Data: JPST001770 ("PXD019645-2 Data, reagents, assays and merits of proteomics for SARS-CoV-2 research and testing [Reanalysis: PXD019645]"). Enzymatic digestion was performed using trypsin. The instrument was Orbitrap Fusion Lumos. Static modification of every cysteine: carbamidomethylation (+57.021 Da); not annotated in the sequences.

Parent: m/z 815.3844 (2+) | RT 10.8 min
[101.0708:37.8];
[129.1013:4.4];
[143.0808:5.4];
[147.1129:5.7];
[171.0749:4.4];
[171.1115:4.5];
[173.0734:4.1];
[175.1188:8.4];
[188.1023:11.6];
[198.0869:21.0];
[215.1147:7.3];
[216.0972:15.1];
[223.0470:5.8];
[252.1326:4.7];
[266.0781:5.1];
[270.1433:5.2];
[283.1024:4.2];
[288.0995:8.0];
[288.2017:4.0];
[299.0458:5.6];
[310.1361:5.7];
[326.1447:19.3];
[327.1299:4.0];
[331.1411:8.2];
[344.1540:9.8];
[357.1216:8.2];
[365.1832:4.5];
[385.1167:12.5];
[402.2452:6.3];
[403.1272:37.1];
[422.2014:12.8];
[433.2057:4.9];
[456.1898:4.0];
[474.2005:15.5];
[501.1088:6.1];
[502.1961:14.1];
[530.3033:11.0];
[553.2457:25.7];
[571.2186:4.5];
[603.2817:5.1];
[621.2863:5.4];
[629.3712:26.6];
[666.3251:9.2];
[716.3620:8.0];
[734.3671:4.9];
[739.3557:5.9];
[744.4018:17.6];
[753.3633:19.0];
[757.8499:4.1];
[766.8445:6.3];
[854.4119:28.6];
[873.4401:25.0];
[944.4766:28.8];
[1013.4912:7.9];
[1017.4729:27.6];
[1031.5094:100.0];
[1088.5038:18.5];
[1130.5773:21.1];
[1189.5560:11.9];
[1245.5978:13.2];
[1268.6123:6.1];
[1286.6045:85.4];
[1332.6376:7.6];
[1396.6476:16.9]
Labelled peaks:
147.1129  y1 +K
365.1832  y3 +SM
422.2014  y4 +G
553.2457  y5 +M
666.3251  y6 +I
753.3633  y7 +S
854.4119  y8 +T
1017.4729  y9 +Y
1088.5038  y10 +A
1189.5560  y11 +T
1286.6045  y12 +P
216.0972  b2 +NT
344.1540  b3 +Q
129.1013  y1-H2O
1268.6123  y12-H2O
1396.6476  y13-H2O
198.0869  b2-H2O
326.1447  b3-H2O
327.1299  b3-NH3
188.1023  a2
252.1326  internal PTA-H2O
270.1433  internal PTA
433.2057  internal PTAY
621.2863  internal PTAYTS
101.0708  imm(Q)
Sequence: NTQPTAYTSIMGSMK, high
Mods: none
Share of listed intensity explained: 46%
Cleavages seen: 12 of 14